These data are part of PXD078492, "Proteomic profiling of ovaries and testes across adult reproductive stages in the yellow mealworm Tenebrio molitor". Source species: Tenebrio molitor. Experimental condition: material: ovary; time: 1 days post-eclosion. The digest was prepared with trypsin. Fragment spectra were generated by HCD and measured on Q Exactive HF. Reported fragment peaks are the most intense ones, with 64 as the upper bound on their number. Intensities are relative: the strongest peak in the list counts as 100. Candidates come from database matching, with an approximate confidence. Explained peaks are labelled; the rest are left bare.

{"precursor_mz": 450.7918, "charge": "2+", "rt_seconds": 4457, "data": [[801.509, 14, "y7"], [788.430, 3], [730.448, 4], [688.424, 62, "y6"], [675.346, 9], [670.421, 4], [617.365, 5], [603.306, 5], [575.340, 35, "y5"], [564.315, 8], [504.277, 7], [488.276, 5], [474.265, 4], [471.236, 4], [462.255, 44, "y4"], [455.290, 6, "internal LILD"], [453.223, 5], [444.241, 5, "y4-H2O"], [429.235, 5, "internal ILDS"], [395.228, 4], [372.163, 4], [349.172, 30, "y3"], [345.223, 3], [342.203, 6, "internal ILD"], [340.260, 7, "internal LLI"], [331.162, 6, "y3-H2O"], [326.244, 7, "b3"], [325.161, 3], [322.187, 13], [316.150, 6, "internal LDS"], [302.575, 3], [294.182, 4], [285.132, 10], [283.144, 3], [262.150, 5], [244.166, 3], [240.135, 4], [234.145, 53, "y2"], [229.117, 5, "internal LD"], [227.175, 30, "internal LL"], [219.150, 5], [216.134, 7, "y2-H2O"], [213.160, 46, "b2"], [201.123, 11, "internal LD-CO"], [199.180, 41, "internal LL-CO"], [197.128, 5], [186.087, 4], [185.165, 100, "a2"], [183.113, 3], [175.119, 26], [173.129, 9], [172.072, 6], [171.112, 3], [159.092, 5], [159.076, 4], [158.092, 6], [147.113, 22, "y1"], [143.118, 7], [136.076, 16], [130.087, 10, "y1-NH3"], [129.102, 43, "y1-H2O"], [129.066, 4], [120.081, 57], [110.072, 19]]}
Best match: VLLILDSK (confident)
Mods: none | Calculated mass: 899.5692 Da | Cleavages seen: 7 of 7 | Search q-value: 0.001 | Source protein: Iron-sulfur clusters transporter ABCB7, mitochondrial (GEV33_013525, A0A8J6H8C8) | Protein positions: 251-258 | Organism: Tenebrio molitor